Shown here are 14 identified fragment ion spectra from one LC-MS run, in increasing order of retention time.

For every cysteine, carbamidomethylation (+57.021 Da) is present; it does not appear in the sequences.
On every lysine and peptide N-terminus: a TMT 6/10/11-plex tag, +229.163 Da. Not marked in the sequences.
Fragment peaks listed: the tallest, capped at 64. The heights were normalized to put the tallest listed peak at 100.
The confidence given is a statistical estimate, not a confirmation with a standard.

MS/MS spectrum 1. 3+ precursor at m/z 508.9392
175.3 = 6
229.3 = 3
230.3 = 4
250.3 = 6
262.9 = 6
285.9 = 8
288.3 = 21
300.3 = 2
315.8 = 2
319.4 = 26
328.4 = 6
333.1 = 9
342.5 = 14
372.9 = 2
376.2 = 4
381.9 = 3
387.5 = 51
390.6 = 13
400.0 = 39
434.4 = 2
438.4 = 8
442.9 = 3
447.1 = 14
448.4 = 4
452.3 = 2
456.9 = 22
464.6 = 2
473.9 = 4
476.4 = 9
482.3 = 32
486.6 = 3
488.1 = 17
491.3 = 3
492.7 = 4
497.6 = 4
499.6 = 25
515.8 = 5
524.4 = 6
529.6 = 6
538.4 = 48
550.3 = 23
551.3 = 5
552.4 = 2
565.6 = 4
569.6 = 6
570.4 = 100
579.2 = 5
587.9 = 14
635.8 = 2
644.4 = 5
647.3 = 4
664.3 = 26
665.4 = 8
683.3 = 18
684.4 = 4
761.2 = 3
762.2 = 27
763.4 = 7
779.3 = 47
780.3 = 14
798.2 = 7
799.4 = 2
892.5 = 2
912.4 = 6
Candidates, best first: {"YGTNPSNGEK": "90%"}
Modifications: only the fixed ones
Explained intensity: 14%
Order not shown by the fragments: Y1-G2, T3-P5, S6-N7, G8-E9
Explained peaks: 376.2: y1 | 538.4: y8^2+ | 762.2: b5 | 482.3: b7^2+

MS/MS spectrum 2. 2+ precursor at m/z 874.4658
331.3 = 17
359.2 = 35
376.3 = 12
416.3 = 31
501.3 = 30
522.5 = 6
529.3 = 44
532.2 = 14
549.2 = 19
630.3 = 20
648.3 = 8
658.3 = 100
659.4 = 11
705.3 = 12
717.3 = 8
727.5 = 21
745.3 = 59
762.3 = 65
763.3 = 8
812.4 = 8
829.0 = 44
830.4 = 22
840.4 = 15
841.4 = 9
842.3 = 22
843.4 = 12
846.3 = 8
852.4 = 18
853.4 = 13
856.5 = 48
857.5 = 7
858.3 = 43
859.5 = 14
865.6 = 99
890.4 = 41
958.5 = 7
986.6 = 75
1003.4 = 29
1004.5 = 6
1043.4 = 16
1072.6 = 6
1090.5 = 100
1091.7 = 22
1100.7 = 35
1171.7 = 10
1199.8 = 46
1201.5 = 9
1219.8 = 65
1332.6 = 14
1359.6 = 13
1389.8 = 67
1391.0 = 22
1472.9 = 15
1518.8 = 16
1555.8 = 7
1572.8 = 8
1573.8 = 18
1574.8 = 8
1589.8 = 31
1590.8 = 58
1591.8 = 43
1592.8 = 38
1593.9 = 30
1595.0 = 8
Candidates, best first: {"EGLESLQGGVCLTR": "99%"}
Modifications: only the fixed ones
Explained intensity: 73%
Order not shown by the fragments: none
Explained peaks: 549.2: y4 | 648.3: y5 | 705.3: y6 | 762.3: y7 | 890.4: y8 | 1003.4: y9 | 1090.5: y10 | 1219.8: y11 | 1332.6: y12 | 1389.8: y13 | 359.2: b1 | 416.3: b2 | 529.3: b3 | 658.3: b4 | 745.3: b5 | 858.3: b6 | 986.6: b7 | 1043.4: b8 | 1100.7: b9 | 1199.8: b10 | 1359.6: b11 | 1472.9: b12 | 1573.8: b13 | 532.2: y4-NH3 | 1201.5: y11-H2O | 727.5: b5-H2O | 840.4: b6-H2O | 1555.8: b13-H2O | 331.3: a1 | 501.3: a3 | 717.3: a5 | 830.4: a6 | 958.5: a7 | 1171.7: a10 | 630.3: a4 or y5-H2O | 865.6: prec-H2O^2+ | 659.4: b4 13C | 763.3: y7 13C | 841.4: b6-H2O 13C | 1004.5: y9 13C | 1091.7: y10 13C | 1574.8: b13 13C

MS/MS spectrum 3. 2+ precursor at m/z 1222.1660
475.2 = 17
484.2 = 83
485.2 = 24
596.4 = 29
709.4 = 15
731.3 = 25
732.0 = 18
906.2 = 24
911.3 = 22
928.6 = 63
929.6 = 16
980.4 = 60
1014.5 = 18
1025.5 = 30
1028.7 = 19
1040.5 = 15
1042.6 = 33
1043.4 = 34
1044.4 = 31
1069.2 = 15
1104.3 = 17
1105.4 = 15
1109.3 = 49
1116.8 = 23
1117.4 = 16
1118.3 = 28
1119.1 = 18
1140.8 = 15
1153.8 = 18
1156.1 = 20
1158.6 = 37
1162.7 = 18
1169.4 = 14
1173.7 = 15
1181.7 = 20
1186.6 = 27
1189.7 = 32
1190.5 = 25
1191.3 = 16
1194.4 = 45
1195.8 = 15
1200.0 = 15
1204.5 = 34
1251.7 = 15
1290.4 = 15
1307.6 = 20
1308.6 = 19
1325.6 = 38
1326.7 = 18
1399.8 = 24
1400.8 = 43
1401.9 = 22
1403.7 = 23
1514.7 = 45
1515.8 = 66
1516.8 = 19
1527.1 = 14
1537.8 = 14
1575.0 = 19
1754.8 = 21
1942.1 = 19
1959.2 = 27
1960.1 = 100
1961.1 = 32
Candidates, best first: {"VCPVLIELTAPDSNDDVK": "90%"}
Modifications: only the fixed ones
Explained intensity: 19%
Order not shown by the fragments: V1-I6, P11-D12, S13-D16, V17-K18
Explained peaks: 475.2: y2 | 906.2: y6 | 1118.3: y8 | 1189.7: y9 | 1290.4: y10 | 1403.7: y11 | 911.3: b6 | 1040.5: b7 | 1325.6: b10 | 1537.8: b12 | 1307.6: b10-H2O | 1119.1: y8 13C | 1190.5: y9 13C | 1308.6: b10-H2O 13C | 1326.7: b10 13C

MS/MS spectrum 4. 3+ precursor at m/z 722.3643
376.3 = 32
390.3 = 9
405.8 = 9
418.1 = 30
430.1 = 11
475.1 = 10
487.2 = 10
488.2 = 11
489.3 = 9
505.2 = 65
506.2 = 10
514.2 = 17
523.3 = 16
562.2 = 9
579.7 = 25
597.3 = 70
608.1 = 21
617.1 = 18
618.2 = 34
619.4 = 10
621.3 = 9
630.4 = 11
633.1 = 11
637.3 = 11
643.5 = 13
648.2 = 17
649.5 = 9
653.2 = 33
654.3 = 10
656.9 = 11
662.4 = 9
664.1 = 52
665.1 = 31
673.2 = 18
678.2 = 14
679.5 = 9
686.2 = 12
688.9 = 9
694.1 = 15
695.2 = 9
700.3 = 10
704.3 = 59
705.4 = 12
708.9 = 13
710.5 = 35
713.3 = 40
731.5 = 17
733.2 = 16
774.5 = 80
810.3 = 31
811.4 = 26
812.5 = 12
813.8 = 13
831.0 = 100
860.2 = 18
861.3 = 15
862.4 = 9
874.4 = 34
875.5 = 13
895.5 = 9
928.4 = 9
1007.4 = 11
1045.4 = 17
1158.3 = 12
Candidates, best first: {"AANMPDSELFELISENR": "99%"}
Modifications: only the fixed ones
Explained intensity: 39%
Order not shown by the fragments: A1-M4, P5-E8, E15-R17
Explained peaks: 418.1: y3 | 505.2: y4 | 618.2: y5 | 731.5: y6 | 1007.4: y8 | 617.1: b4 | 1045.4: b8 | 523.3: b8^2+ | 1158.3: b9 | 579.7: b9^2+ | 653.2: b10^2+ | 774.5: b12^2+ | 831.0: b13^2+ | 874.4: b14^2+ | 487.2: y4-H2O | 506.2: y4 13C | 619.4: y5 13C

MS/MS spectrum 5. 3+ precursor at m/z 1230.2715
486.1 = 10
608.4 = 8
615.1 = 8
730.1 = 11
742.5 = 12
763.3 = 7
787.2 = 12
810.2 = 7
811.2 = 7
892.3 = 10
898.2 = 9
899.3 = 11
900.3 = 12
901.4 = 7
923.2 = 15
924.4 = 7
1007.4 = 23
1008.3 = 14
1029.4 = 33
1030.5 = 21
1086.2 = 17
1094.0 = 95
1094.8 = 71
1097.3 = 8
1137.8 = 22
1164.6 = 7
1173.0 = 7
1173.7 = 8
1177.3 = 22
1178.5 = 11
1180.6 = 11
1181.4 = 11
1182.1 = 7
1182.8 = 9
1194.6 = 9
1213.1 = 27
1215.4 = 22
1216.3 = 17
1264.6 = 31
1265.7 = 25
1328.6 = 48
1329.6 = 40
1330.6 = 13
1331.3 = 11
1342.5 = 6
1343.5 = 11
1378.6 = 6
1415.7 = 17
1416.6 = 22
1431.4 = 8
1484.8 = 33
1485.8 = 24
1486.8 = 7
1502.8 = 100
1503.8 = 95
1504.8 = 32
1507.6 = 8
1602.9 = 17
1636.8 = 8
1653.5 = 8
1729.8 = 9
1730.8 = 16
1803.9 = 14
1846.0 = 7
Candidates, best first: {"AQQTELEWISSPPNGWEEISGLDENYTPIR": "90%"}
Modifications: only the fixed ones
Explained intensity: 63%
Order not shown by the fragments: A1-E5, P12-I19, G21-L22, N25-Y26, T27-R30
Explained peaks: 486.1: y4 | 763.3: y6 | 892.3: y7 | 1007.4: y8 | 1177.3: y10 | 1264.6: y11 | 1094.0: y19^2+ | 1137.8: y20^2+ | 787.2: b5 | 900.3: b6 | 1029.4: b7 | 1215.4: b8 | 608.4: b8^2+ | 1328.6: b9 | 1415.7: b10 | 1502.8: b11 | 1213.1: b19^2+ | 1484.8: b11-H2O | 901.4: b6 13C | 1008.3: y8 13C | 1030.5: b7 13C | 1178.5: y10 13C | 1216.3: b8 13C | 1265.7: y11 13C | 1329.6: b9 13C | 1485.8: b11-H2O 13C | 1503.8: b11 13C

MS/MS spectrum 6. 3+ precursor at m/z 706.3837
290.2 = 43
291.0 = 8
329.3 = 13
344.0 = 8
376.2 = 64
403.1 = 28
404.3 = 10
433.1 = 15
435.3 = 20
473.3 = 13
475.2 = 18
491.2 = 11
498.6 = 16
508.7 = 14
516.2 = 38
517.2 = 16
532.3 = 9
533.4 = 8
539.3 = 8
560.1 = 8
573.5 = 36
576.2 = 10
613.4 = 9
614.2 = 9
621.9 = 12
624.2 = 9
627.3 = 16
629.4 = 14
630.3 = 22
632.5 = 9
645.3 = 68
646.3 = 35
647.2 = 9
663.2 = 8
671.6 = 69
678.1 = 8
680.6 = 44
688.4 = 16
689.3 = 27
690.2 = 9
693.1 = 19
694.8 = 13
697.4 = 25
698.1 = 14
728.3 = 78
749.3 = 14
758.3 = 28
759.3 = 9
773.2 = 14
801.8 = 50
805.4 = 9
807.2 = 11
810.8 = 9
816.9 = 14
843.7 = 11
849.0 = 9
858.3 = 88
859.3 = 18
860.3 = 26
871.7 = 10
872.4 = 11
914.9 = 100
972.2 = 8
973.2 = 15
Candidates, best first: {"VPASMTAEELTLEILDR": "99%"}
Modifications: only the fixed ones
Explained intensity: 45%
Order not shown by the fragments: P2-A3, S4-E8, L10-T11
Explained peaks: 290.2: y2 | 403.1: y3 | 516.2: y4 | 645.3: y5 | 758.3: y6 | 810.8: y14^2+ | 329.3: b1 | 508.7: b8^2+ | 573.5: b9^2+ | 680.6: b11^2+ | 858.3: b14^2+ | 914.9: b15^2+ | 972.2: b16^2+ | 801.8: b13^2+ or y14-H2O^2+ | 404.3: y3 13C | 517.2: y4 13C | 646.3: y5 13C | 759.3: y6 13C

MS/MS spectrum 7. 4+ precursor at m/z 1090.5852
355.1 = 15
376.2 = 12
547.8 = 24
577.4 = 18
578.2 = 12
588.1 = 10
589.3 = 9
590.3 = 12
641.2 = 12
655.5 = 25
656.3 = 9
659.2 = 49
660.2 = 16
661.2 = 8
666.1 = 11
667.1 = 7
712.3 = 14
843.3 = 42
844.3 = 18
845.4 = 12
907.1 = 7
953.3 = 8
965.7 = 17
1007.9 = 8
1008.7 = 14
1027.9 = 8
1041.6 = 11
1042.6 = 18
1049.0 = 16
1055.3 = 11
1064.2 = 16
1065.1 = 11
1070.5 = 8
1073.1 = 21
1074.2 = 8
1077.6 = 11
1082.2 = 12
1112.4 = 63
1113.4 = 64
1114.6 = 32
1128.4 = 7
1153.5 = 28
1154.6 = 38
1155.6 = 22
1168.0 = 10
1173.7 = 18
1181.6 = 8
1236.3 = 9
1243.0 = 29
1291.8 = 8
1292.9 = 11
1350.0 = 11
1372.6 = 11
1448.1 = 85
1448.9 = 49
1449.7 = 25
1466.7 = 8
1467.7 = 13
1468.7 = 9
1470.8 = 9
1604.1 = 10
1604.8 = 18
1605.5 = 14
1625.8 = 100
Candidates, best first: {"EAASAPSPTAPEQPVDVEVQDLEEFALRPAPQGITIK": "90%"}
Modifications: only the fixed ones
Explained intensity: 29%
Order not shown by the fragments: E1-S4, P6-S7, P8-T9, P11-E12, P14-V19, D21-L27, P29-I34, T35-I36
Explained peaks: 376.2: y1 | 590.3: y3 | 1153.5: y9 | 577.4: y9^2+ | 655.5: y10^2+ | 1064.2: y17^2+ | 1128.4: y18^2+ | 1007.9: y25^3+ | 588.1: b4 | 659.2: b5 | 843.3: b7 | 1041.6: b9 | 1112.4: b10 | 1466.7: b13 | 1604.1: b28^2+ | 641.2: b5-H2O | 660.2: b5 13C | 844.3: b7 13C

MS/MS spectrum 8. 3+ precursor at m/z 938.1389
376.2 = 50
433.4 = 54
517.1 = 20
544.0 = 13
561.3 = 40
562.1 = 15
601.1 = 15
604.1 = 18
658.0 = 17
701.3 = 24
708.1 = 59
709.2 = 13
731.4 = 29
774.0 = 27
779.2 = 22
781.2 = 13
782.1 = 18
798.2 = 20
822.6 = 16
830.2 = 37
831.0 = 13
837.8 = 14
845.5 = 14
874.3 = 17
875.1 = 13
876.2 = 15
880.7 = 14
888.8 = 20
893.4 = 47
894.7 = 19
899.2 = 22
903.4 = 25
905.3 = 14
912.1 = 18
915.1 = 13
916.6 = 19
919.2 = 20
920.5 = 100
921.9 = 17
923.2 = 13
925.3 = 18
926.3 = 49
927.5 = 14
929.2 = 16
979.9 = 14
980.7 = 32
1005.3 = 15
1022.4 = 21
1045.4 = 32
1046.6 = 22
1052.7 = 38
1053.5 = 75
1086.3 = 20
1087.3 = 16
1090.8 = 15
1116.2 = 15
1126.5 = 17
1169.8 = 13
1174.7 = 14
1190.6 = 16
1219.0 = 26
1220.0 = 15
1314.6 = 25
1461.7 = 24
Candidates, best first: {"SAESPQDAADLFTDLENAFQGK": "99%"}
Modifications: only the fixed ones
Explained intensity: 44%
Order not shown by the fragments: S1-E3, Q6-A9, D10-L11, D14-L15
Explained peaks: 376.2: y1 | 433.4: y2 | 561.3: y3 | 708.1: y4 | 779.2: y5 | 893.4: y6 | 1022.4: y7 | 517.1: b3 | 604.1: b4 | 701.3: b5 | 1086.3: b9 | 1314.6: b11 | 658.0: b11^2+ | 1461.7: b12 | 731.4: b12^2+ | 782.1: b13^2+ | 1052.7: b18^2+ | 1126.5: b19^2+ | 1190.6: b20^2+ | 1219.0: b21^2+ | 830.2: b14-H2O^2+ | 562.1: y3 13C | 709.2: y4 13C | 1087.3: b9 13C

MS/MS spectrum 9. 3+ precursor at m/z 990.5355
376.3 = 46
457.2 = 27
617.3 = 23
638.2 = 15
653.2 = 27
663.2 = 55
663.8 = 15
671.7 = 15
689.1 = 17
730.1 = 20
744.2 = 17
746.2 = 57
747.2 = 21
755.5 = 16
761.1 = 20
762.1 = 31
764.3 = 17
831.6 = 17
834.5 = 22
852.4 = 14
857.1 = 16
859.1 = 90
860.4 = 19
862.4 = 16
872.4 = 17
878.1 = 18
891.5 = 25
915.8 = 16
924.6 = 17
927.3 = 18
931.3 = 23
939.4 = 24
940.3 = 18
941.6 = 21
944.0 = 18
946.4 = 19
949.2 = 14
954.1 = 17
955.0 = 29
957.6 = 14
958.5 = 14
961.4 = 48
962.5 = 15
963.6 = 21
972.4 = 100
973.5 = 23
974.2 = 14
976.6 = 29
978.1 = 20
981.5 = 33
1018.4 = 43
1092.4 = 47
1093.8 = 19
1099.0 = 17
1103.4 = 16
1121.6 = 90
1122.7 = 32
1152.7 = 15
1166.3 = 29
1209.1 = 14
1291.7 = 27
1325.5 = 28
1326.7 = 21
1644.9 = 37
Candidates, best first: {"QVPVGPDGLPLLDGGPPLGPFADGALDR": "90%"}
Modifications: only the fixed ones
Explained intensity: 30%
Order not shown by the fragments: Q1-V2, P3-V4, G5-L9, P10-L11, L12-G15, P16-L18, P20-R28
Explained peaks: 961.4: y9 | 1018.4: y10 | 1325.5: y13 | 663.2: y13^2+ | 834.5: y17^2+ | 939.4: y19^2+ | 457.2: b2 | 653.2: b4 | 1092.4: b9 | 1644.9: b15 | 976.6: b18^2+ | 1121.6: y23-H2O^2+ | 862.4: b16-H2O^2+ | 1326.7: y13 13C

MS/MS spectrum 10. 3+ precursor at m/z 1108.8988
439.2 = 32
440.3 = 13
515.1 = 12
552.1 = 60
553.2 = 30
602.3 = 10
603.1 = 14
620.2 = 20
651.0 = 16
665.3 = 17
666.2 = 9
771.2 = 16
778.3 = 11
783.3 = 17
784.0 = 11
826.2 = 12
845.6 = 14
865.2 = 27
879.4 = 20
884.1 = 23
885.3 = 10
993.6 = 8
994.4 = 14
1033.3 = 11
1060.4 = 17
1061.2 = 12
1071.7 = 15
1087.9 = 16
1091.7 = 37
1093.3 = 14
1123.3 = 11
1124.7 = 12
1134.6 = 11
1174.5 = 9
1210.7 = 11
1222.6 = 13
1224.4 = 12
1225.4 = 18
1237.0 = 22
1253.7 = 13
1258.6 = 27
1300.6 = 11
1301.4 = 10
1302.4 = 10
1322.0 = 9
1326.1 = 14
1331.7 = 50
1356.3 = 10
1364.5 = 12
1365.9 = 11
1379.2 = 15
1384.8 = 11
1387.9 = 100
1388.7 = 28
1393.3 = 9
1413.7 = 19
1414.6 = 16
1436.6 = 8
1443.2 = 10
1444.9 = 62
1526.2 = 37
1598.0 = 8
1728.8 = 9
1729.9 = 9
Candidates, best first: {"VINVDDDGNELGSGIMELTDTELILYTR": "90%"}
Modifications: only the fixed ones
Explained intensity: 20%
Order not shown by the fragments: V1-G8, N9-E10, G12-E17, D20-E22, Y26-R28
Explained peaks: 439.2: y3 | 552.1: y4 | 665.3: y5 | 778.3: y6 | 1123.3: y9 | 1224.4: y10 | 1134.6: y20^2+ | 1300.6: b10 | 1413.7: b11 | 994.4: b17^2+ | 440.3: y3 13C | 666.2: y5 13C | 1414.6: b11 13C

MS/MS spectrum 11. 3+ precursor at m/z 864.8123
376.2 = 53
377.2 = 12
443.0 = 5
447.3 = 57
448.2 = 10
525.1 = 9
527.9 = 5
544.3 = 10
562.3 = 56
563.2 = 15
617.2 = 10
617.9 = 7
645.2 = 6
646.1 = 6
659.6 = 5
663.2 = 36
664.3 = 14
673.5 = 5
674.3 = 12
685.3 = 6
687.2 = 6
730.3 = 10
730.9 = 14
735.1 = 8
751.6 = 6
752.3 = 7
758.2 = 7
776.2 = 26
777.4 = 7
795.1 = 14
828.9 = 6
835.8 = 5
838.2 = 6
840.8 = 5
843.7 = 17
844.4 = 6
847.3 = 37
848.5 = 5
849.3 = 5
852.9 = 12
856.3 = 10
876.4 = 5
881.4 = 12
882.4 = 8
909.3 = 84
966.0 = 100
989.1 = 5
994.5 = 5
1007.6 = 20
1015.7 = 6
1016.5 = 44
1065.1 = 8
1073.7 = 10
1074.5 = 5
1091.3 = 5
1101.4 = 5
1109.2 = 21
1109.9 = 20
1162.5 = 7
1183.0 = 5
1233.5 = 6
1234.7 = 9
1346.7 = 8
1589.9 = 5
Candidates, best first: {"SYGSQEPLAALLEEVITDAK": "99%"}
Modifications: only the fixed ones
Explained intensity: 61%
Order not shown by the fragments: S1-Q5, P7-L8, E14-V15
Explained peaks: 376.2: y1 | 447.3: y2 | 562.3: y3 | 663.2: y4 | 751.6: y12^2+ | 856.3: y14^2+ | 752.3: b5 | 881.4: b6 | 1162.5: b9 | 1233.5: b10 | 617.2: b10^2+ | 1346.7: b11 | 674.3: b11^2+ | 730.3: b12^2+ | 795.1: b13^2+ | 909.3: b15^2+ | 966.0: b16^2+ | 1073.7: b18^2+ | 1109.2: b19^2+ | 544.3: y3-H2O | 377.2: y1 13C | 448.2: y2 13C | 563.2: y3 13C | 664.3: y4 13C | 882.4: b6 13C

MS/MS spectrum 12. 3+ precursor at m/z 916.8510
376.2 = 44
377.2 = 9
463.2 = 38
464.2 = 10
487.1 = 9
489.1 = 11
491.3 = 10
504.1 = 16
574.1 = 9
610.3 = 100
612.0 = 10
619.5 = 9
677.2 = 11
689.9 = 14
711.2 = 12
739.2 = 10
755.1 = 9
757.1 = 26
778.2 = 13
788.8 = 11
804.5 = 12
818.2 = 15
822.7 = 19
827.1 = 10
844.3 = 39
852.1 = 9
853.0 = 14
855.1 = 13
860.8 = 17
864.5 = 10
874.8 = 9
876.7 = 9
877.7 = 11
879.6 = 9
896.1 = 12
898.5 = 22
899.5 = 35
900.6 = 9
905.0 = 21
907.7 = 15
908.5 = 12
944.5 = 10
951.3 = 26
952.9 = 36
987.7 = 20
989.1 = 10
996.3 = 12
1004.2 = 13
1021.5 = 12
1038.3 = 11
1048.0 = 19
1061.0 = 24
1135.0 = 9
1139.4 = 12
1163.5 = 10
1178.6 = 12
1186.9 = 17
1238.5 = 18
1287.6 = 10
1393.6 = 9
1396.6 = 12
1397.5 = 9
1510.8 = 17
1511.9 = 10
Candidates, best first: {"LYGFLQSTGSLNPLLASFFSK": "99%"}
Modifications: only the fixed ones
Explained intensity: 53%
Order not shown by the fragments: L1-Q6, G9-L11, L15-A16
Explained peaks: 376.2: y1 | 463.2: y2 | 610.3: y3 | 844.3: y5 | 1238.5: y9 | 677.2: y10^2+ | 899.5: y15^2+ | 951.3: b6 | 1038.3: b7 | 1139.4: b8 | 1396.6: b11 | 1510.8: b12 | 804.5: b13^2+ | 860.8: b14^2+ | 952.9: b16^2+ | 996.3: b17^2+ | 1186.9: b20^2+ | 739.2: y4-H2O | 689.9: b11-H2O^2+ | 852.1: b14-H2O^2+ | 1061.0: b18-H2O^2+ | 377.2: y1 13C | 464.2: y2 13C | 1397.5: b11 13C | 1511.9: b12 13C

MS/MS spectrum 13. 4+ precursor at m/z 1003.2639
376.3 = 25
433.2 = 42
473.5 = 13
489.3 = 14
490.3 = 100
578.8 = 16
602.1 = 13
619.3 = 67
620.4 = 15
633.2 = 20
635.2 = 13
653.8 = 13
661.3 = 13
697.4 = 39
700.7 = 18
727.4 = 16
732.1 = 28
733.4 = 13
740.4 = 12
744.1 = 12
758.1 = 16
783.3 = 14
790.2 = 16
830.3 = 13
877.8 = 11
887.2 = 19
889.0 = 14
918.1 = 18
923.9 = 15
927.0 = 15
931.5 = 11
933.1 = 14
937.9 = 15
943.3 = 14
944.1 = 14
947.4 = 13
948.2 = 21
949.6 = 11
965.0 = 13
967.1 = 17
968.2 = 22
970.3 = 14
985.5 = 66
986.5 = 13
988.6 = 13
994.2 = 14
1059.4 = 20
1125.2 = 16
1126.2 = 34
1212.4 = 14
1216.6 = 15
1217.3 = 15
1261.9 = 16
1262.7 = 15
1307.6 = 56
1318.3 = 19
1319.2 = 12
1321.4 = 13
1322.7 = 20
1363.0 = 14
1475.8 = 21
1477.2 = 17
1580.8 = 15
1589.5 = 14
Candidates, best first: {"LSLSAETQDFAGESEVDEIEAALSNLEVTLEGGK": "90%"}
Modifications: only the fixed ones
Explained intensity: 30%
Order not shown by the fragments: L1-E6, Q8-E13, S14-I19, E20-A22, S24-V28, T29-L30
Explained peaks: 376.3: y1 | 433.2: y2 | 490.3: y3 | 619.3: y4 | 1216.6: y21^2+ | 830.3: b6 | 931.5: b7 | 1126.2: b19^2+ | 1261.9: b22^2+ | 1318.3: b23^2+ | 1589.5: b28^2+ | 1059.4: b8 or y18^2+ | 620.4: y4 13C

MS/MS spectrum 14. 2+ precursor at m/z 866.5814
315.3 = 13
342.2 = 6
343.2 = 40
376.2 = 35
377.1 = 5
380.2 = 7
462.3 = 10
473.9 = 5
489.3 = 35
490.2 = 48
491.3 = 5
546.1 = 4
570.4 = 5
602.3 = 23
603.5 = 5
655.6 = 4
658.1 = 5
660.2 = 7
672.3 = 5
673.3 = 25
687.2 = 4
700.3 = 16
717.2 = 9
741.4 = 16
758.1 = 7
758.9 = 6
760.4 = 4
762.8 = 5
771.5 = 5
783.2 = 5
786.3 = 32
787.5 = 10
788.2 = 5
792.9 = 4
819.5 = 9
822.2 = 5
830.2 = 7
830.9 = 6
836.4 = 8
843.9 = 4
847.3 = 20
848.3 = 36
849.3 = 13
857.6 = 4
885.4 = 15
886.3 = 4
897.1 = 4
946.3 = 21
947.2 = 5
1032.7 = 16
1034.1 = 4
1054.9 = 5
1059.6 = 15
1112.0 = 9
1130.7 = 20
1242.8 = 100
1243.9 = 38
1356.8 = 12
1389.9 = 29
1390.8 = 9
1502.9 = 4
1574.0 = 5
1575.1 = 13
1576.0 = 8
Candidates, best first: {"LFPLFVLALLK": "99%"}
Modifications: only the fixed ones
Explained intensity: 71%
Order not shown by the fragments: P3-L4
Explained peaks: 376.2: y1 | 489.3: y2 | 602.3: y3 | 673.3: y4 | 786.3: y5 | 885.4: y6 | 1032.7: y7 | 1242.8: y9 | 1389.9: y10 | 343.2: b1 | 490.2: b2 | 700.3: b4 | 847.3: b5 | 946.3: b6 | 1059.6: b7 | 1130.7: b8 | 1356.8: b10 | 315.3: a1 | 462.3: a2 | 672.3: a4 | 819.5: a5 | 857.6: prec-H2O^2+ | 377.1: y1 13C | 491.3: b2 13C | 787.5: y5 13C | 886.3: y6 13C | 947.2: b6 13C | 1243.9: y9 13C | 1390.8: y10 13C

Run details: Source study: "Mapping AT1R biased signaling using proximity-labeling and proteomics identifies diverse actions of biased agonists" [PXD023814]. organism=Homo sapiens. The study maps proteins near the angiotensin II type 1 receptor (AT1R) after stimulation with six ligands of different bias (full agonist, partial agonist, G protein-biased and beta-arrestin-biased agonists) at 90 s, 10 min and 60 min, using APEX peroxidase proximity labeling in receptor-overexpressing cells. Biotinylated proteins were enriched and quantified by multiplexed TMT proteomics, with four independent experiments per time point. Doxycycline-induced AT1R-APEX cells, biotin-phenol/H2O2 labeling, TCA precipitation, streptavidin enrichment, LysC/trypsin on-bead digestion, SL-TMT labeling and pooling, Sep-Pak C18; Orbitrap Fusion / Fusion Lumos LC-MS/MS. Sample details: material: cells (streptavidin-enriched proximity-labeled proteins); genotype: doxycycline-inducible AT1R-APEX overexpression; extract: biotin-streptavidin enrichment; method: TMT multiplexed labeling, Orbitrap. The digesting enzyme was trypsin. Which fragmentation method? CID. Fragment masses are of low resolution, good to about 0.5 m/z.